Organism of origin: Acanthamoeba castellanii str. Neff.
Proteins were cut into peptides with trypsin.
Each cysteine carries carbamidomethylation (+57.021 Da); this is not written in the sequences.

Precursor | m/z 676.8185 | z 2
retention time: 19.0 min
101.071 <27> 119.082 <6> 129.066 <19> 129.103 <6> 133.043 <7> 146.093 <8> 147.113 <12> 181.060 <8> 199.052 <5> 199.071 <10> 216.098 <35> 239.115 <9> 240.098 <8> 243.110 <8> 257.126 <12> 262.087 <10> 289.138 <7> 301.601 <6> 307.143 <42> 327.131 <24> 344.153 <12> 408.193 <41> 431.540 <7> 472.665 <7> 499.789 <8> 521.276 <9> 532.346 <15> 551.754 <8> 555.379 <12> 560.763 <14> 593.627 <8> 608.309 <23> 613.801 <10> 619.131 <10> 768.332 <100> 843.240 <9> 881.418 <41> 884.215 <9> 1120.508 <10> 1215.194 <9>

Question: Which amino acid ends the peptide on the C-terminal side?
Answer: Lysine (K)

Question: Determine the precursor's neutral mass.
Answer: 1351.622 Da, from (m/z − 1.00728) × 2.

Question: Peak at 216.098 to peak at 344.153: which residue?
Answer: Taking the difference yields 128.055, in agreement with glutamine (Q), residue mass 128.059.

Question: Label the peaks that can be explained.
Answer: y1 at 147.113; y2 at 307.143; y3 at 408.193; y4 at 521.276; y5 at 608.309; y6 at 768.332; y7 at 881.418; b2 at 216.098; b3 at 344.153; y1-H2O at 129.103; y9-NH3 at 1120.508; y9-NH3^2 at 560.763; b2-NH3 at 199.071; b3-NH3 at 327.131; int. NQ at 243.110; int. QQ at 257.126; int. TC at 262.087; Q immonium at 101.071; C(cam) immonium at 133.043

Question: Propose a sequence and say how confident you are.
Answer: TNQQICSLTCK, 99%

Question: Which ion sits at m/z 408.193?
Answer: m/z 408.193 corresponds to y3, i.e. the last 3 residues (TCK), charge 1+.

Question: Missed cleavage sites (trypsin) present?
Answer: Missed cleavages: none.